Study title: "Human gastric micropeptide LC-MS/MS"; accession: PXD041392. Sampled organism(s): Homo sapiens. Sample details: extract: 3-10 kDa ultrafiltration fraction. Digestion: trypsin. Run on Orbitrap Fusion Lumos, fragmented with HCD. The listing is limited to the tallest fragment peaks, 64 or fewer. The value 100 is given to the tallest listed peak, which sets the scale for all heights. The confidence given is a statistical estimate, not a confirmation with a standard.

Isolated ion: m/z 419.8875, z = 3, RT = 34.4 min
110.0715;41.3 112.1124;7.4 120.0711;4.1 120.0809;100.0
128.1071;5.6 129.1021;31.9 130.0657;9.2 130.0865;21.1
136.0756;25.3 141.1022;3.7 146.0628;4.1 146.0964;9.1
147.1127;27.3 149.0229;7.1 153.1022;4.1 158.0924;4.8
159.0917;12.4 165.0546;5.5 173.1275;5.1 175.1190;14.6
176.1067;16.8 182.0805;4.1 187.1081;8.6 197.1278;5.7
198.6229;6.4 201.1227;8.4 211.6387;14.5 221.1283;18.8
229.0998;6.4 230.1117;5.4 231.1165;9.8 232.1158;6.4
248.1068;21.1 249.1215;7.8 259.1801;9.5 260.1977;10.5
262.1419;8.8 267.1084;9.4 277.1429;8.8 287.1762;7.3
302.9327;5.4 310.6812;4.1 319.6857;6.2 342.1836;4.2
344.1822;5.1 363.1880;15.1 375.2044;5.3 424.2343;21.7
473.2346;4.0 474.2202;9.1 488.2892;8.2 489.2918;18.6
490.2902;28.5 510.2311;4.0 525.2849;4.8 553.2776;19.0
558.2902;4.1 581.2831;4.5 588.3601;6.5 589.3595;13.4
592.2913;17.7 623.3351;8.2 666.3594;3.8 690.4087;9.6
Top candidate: (+26.02)-IFHELTQTDK
Estimated confidence: 0.85
Next best: something else (0.15)
Modifications: an acetaldehyde adduct on the N-terminus; Error: +0.5 ppm; Explained intensity: 50%; Backbone bonds with an ion: 7 of 9; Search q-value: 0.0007; Protein match: C-1-tetrahydrofolate synthase, cytoplasmic (MTHFD1, P11586); Location: 464-473; Protein's organism: Homo sapiens; Order not shown by the fragments: I1-F2, T6-Q7
Interpreted peaks: Imm-H = 110.0715 | a1 = 112.1124 | Imm-F = 120.0809 | y1-H2O = 129.1021 | y1-NH3 = 130.0865 | y1 = 147.1127 | internal TQ = 230.1117 | a2 = 259.1801 | y2 = 262.1419 | internal HE = 267.1084 | b4++ = 277.1429 | b2 = 287.1762 | internal ELT = 344.1822 | y3 = 363.1880 | b6-H2O++ = 375.2044 | b3 = 424.2343 | y4-H2O = 473.2346 | y4-NH3 = 474.2202 | a4 = 525.2849 | b4 = 553.2776 | y5 = 592.2913 | b5 = 666.3594